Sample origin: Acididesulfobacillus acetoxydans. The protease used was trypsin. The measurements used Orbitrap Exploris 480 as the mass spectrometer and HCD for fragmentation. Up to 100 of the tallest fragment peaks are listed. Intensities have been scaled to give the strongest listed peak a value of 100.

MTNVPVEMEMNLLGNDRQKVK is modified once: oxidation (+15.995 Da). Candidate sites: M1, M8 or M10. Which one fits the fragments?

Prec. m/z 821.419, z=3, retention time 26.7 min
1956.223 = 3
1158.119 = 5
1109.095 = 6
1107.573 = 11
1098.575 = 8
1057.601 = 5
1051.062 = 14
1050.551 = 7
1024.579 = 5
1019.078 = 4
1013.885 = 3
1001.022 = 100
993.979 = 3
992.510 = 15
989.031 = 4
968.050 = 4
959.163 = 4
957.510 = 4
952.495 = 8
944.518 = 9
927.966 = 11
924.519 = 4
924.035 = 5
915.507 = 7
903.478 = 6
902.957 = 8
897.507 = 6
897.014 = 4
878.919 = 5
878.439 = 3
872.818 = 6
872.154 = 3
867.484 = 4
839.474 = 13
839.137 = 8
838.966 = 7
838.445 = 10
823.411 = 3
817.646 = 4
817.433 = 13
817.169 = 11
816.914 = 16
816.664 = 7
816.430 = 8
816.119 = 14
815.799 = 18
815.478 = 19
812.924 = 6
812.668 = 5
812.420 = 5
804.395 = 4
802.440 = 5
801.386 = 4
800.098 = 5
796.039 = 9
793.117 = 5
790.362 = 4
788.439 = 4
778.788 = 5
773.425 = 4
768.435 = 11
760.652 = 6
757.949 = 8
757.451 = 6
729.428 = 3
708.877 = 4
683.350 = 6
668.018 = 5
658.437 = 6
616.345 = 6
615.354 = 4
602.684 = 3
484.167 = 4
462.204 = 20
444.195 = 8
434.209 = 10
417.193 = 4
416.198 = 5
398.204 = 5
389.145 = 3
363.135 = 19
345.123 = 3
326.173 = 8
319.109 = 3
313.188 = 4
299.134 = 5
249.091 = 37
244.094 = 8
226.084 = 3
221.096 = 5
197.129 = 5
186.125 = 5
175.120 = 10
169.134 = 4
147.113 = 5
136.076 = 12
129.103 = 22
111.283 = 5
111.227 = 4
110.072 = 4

With the modification at M1, the peptide reads M[Oxidation]TNVPVEMEMNLLGNDRQKVK. Judged by b2 at 249.091, b4 at 462.204 and y17++ at 1001.022, the fit is to M1 and not to M8. The assignment to M1 agrees with b2 at 249.091, b4 at 462.204 and y17++ at 1001.022, while the assignment to M10 does not.

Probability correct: 0.99
Peak annotations: 1001.022 (y17++); 249.091 (b2); 129.103 (y1-H2O); 462.204 (b4); 363.135 (b3); 992.510 (y17-NH3++); 1107.573 (y19++); 434.209 (a4); 838.445 (y14++); 944.518 (y8); 1098.575 (y19-H2O++); 444.195 (b4-H2O); 902.957 (y15++); 326.173 (PVE internal); 952.495 (y16++); 1050.551 (y18++); 658.437 (y5); 1057.601 (y9); 147.113 (y1); 398.204 (b4-CH4SO); 221.096 (a2); 299.134 (b3-CH4SO); 345.123 (b3-H2O)